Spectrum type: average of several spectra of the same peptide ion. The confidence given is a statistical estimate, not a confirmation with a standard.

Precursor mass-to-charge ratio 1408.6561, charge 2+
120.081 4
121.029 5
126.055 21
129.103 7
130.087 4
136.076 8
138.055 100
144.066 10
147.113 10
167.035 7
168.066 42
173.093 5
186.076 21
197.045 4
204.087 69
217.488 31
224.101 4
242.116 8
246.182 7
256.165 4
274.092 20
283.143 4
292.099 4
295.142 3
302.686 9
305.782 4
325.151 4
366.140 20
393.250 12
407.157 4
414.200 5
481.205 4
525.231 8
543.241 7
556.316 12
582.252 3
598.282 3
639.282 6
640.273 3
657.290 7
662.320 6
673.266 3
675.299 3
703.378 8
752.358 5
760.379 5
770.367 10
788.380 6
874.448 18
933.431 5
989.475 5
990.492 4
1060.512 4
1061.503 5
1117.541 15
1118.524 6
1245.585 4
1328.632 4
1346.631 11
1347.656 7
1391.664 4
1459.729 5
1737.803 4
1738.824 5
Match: ATGTTEGGLYQYDLTQGADGNFYFVK (confident)
Modified residues: none | Molecular formula: C127H182N30O43 | Matched intensity: 33% | Backbone bonds with an ion: 17 of 25
Assigned peaks: 147.113: y(1), 246.182: y(2), 393.250: y(3), 556.316: y(4), 703.378: y(5), 874.448: y(7), 989.475: y(8), 1060.512: y(9), 1117.541: y(10), 1245.585: y(11), 1346.631: y(12), 1459.729: y(13), 1737.803: y(15), 933.431: y(16)^2+, 173.093: b(2), 675.299: b(8), 788.380: b(9), 129.103: y(1)-H2O, 130.087: y(1)-NH3, 1328.632: y(12)-H2O, 414.200: b(5)-H2O, 543.241: b(6)-H2O, 657.290: b(8)-H2O, 770.367: b(9)-H2O, 1061.503: b(11)-H2O, 1738.824: b(17)-H2O, 760.379: a(9), 407.157: QYD internal, 120.081: imm(F), 136.076: imm(Y), 990.492: y(8) iso1, 1347.656: y(12) iso1

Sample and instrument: Biological source: Escherichia coli. Tandem mass spectra were obtained by HCD.